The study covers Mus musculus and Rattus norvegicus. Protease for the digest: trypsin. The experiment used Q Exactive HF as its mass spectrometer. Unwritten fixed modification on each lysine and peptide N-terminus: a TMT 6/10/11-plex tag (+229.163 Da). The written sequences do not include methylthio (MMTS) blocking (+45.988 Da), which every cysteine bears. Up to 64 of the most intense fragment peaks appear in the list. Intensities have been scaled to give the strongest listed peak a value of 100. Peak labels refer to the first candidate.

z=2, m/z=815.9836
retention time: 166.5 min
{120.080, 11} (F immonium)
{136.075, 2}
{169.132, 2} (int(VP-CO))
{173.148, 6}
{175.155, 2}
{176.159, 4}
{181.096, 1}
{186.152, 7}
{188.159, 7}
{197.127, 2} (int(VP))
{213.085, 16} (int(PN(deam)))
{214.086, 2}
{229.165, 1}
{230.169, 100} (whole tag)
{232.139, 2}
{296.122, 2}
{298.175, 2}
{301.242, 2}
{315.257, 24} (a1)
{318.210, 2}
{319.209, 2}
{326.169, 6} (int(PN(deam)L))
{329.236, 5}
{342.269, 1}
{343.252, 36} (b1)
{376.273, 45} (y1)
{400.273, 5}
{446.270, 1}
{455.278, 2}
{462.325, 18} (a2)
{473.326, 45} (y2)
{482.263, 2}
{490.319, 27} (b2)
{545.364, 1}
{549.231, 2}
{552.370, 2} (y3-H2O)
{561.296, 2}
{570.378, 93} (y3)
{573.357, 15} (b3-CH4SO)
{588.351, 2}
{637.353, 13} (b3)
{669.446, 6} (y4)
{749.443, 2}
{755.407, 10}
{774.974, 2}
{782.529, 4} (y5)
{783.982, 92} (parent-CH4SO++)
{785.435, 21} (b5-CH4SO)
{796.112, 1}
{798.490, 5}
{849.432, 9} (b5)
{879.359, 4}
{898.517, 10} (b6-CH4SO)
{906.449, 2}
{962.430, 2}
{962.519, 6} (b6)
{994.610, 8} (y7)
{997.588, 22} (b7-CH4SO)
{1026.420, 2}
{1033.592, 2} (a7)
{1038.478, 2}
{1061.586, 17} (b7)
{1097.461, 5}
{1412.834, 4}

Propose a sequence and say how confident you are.
LFM(ox)PN(deam)LVPPK
Confidence: 95%

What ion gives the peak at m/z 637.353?
For m/z 637.353, the assignment is b3: the first 3 residues (LFM), charge 1+.

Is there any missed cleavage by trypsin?
The peptide contains none.